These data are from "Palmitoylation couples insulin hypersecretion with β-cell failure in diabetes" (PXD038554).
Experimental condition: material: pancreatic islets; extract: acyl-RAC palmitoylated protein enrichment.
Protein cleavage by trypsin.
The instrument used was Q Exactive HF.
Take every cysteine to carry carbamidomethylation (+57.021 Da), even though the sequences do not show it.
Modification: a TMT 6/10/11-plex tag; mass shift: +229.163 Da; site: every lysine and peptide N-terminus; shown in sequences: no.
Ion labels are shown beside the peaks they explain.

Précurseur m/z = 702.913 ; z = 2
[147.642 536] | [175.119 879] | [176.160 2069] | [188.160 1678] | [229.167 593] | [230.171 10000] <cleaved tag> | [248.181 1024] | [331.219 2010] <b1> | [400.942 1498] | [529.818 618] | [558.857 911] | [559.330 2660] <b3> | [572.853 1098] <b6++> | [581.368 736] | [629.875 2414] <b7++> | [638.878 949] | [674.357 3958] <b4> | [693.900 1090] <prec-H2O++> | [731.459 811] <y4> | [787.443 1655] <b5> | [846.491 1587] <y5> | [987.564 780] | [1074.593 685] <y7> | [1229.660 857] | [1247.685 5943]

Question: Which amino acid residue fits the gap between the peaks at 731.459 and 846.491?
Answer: The gap is 115.032, which matches aspartate (D), residue mass 115.027.

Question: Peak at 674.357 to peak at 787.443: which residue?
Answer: They sit 113.086 apart, and that matches leucine or isoleucine (L/I) (residue mass 113.084).

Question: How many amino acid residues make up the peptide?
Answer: It contains 8 residues.

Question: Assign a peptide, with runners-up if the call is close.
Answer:
1. TIDDLKNQ	secure, 99%

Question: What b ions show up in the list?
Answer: b1, b3, b4, b5, b6 and b7.

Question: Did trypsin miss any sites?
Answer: Yes, 1; the enzyme did not cut after K6.

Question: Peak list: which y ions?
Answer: y4, y5 and y7.

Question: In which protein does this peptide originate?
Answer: Keratin, type I cytoskeletal 10 (KRT10, P13645, Homo sapiens), residues 202 to 209.